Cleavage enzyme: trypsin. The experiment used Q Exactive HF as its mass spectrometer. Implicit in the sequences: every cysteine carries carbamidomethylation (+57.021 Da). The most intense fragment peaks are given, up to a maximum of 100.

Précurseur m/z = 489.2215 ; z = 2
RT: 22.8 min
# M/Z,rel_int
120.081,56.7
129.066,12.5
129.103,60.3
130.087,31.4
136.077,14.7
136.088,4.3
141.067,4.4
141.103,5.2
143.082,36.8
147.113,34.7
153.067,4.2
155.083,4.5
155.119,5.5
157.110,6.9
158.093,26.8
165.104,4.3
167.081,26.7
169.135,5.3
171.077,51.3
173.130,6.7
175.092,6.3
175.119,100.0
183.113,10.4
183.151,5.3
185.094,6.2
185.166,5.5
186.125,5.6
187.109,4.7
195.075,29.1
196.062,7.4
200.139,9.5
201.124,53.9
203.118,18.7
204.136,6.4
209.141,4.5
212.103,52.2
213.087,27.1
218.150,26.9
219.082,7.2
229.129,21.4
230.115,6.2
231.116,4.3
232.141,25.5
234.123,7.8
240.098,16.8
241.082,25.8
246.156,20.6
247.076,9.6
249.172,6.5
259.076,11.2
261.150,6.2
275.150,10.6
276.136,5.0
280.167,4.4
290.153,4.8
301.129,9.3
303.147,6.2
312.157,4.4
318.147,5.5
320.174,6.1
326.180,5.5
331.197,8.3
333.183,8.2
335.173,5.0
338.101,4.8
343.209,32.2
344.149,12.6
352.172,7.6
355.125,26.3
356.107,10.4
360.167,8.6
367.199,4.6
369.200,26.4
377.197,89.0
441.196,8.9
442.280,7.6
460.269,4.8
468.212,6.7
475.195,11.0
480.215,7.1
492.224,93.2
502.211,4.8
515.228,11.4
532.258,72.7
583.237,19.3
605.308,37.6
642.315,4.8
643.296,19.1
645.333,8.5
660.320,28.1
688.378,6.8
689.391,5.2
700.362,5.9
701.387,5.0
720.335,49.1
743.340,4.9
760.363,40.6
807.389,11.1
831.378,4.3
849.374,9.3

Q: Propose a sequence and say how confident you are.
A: QEDIDMAR
Chance of being right: 0.99

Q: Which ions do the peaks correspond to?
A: 175.119 -> y1; 492.224 -> y4; 377.197 -> y3; 720.335 -> y6; 605.308 -> y5; 158.093 -> y1-NH3; 355.125 -> b3-H2O; 241.082 -> b2-NH3; 229.129 -> y2-NH3; 246.156 -> y2; 583.237 -> b5-H2O; 240.098 -> b2-H2O; 475.195 -> y4-NH3; 356.107 -> b3-NH3; 849.374 -> y7; 360.167 -> y3-NH3; 480.215 -> precursor-H2O²⁺; 157.110 -> y1-H2O; 468.212 -> b4-H2O; 230.115 -> a2

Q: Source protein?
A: HlyD-family secretion protein (PMI0618, B4ESV8, Proteus mirabilis), residues 177 to 184.

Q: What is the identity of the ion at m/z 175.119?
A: Peak m/z 175.119 -> y1: the last residue (R), charge 1+.

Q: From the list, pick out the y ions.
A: y1, y2, y3, y4, y5, y6 and y7.